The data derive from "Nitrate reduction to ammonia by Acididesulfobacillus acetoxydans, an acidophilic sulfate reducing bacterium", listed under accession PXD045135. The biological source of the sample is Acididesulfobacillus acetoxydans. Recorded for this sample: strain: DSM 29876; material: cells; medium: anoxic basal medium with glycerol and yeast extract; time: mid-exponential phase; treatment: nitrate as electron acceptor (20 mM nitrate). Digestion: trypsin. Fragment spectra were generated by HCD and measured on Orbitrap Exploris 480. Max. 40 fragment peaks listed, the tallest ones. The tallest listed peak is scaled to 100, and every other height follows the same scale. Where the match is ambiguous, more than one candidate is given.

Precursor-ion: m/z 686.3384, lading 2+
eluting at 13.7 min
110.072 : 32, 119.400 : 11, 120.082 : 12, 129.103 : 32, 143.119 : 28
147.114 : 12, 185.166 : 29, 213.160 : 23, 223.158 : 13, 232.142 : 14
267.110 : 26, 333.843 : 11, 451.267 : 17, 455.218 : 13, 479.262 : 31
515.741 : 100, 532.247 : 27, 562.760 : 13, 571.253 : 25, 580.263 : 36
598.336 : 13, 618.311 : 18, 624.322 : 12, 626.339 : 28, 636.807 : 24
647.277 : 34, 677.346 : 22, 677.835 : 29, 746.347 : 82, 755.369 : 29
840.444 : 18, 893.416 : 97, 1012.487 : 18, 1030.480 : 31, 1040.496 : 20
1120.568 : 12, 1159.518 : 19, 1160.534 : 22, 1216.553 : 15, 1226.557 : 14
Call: VLEHFVDNGEGR - 99%
Modified residues: none | Molecular formula: C59H90N18O20 | Calculated monoisotopic mass: 1370.6579 Da | Precursor error: +3.2 ppm | Matched intensity: 69% | From protein: Tfp pilus assembly protein, ATPase PilM (DEACI_1513, A0A8S0X5E6) | Protein positions: 141-152 | Organism: Acididesulfobacillus acetoxydans | Neutral mass: 1370.662 Da
Ions assigned:
110.072 : 32 <immonium H>, 119.400 : 11 <?>, 120.082 : 12 <immonium F>, 129.103 : 32 <?>, 143.119 : 28 <?>
147.114 : 12 <?>, 185.166 : 29 <a_2>, 213.160 : 23 <b_2>, 223.158 : 13 <?>, 232.142 : 14 <y_2>
267.110 : 26 <internal-EH>, 333.843 : 11 <?>, 451.267 : 17 <a_4>, 455.218 : 13 <?>, 479.262 : 31 <b_4>
515.741 : 100 <y_9^2>, 532.247 : 27 <y_5>, 562.760 : 13 <?>, 571.253 : 25 <y_10-H2O^2>, 580.263 : 36 <y_10^2>
598.336 : 13 <a_5>, 618.311 : 18 <?>, 624.322 : 12 <?>, 626.339 : 28 <b_5>, 636.807 : 24 <y_11^2>
647.277 : 34 <y_6>, 677.346 : 22 <?>, 677.835 : 29 <precursor-NH3^2>, 746.347 : 82 <y_7>, 755.369 : 29 <?>
840.444 : 18 <?>, 893.416 : 97 <y_8>, 1012.487 : 18 <?>, 1030.480 : 31 <y_9>, 1040.496 : 20 <?>
1120.568 : 12 <?>, 1159.518 : 19 <y_10>, 1160.534 : 22 <?>, 1216.553 : 15 <?>, 1226.557 : 14 <?>
Probable co-eluting peptide: RTSHAAMPGMWK (2+, m/z 686.84): 147.11 y_1; 618.31 y_5; 624.32 b_6; 755.37 b_7; 1226.56 b_11